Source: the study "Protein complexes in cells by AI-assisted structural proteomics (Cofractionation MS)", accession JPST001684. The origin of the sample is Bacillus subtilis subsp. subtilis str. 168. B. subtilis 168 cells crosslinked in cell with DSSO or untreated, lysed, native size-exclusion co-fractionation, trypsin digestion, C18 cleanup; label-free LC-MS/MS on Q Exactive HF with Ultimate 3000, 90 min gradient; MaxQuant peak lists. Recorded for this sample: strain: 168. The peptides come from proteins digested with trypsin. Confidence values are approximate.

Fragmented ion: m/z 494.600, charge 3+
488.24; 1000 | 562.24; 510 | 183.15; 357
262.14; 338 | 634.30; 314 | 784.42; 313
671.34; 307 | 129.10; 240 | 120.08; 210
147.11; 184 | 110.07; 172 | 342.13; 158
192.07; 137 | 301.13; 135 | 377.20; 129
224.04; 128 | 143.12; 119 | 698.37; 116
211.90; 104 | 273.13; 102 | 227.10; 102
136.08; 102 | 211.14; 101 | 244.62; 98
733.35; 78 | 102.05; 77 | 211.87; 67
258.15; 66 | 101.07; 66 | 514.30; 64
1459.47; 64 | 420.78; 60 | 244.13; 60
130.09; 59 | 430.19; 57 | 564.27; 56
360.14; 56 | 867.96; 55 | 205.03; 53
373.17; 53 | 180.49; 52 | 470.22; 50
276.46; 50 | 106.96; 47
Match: DGQKLELPIPEDK
P(correct): 90%
Formula: C65H108N16O23
Monoisotopic mass: 1480.7773 Da
Explained intensity: 47%
Bonds covered: 5 of 12
Observed mass: 1480.778 Da
Peak annotations:
488.24; 1000 y4 | 562.24; 510 unknown | 183.15; 357 unknown
262.14; 338 y2 | 634.30; 314 unknown | 784.42; 313 b7
671.34; 307 b6 | 129.10; 240 y1-H2O | 120.08; 210 unknown
147.11; 184 y1 | 110.07; 172 unknown | 342.13; 158 internal PED
192.07; 137 unknown | 301.13; 135 unknown | 377.20; 129 unknown
224.04; 128 unknown | 143.12; 119 unknown | 698.37; 116 y6
211.90; 104 unknown | 273.13; 102 unknown | 227.10; 102 unknown
136.08; 102 unknown | 211.14; 101 unknown | 244.62; 98 y4++
733.35; 78 unknown | 102.05; 77 imm E | 211.87; 67 unknown
258.15; 66 unknown | 101.07; 66 imm Q | 514.30; 64 unknown
1459.47; 64 unknown | 420.78; 60 unknown | 244.13; 60 y2-H2O
130.09; 59 y1-NH3 | 430.19; 57 unknown | 564.27; 56 unknown
360.14; 56 unknown | 867.96; 55 unknown | 205.03; 53 unknown
373.17; 53 y3-H2O | 180.49; 52 unknown | 470.22; 50 y4-H2O
276.46; 50 unknown | 106.96; 47 unknown